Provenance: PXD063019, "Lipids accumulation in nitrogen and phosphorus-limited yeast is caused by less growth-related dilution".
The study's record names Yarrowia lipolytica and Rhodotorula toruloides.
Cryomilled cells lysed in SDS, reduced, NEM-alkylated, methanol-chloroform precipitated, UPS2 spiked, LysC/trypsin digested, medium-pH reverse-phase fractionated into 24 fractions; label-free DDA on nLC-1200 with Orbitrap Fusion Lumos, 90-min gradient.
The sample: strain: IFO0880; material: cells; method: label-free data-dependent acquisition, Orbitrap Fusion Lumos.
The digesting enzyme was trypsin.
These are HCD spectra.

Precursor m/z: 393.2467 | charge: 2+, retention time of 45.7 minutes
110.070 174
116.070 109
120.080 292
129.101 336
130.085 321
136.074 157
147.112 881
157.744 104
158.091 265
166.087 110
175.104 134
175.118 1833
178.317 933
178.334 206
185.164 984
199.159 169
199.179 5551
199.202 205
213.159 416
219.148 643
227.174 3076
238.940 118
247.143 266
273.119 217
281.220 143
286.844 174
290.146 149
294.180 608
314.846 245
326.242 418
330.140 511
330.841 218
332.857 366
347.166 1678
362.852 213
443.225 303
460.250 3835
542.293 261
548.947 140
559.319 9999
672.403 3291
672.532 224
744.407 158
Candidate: ILVIGDR, probability 50% / LLVIGDR, probability 50%
Observed mass: 784.479 Da
Ions assigned, taking the likeliest candidate: 559.319 (y5), 199.179 (a2), 460.250 (y4), 672.403 (y6), 227.174 (b2), 175.118 (y1), 347.166 (y3), 185.164 (int(LV-CO)), 330.140 (y3-NH3), 326.242 (b3), 213.159 (int(LV)), 443.225 (y4-NH3), 158.091 (y1-NH3), 542.293 (y5-NH3), 273.119 (y2-NH3), 290.146 (y2)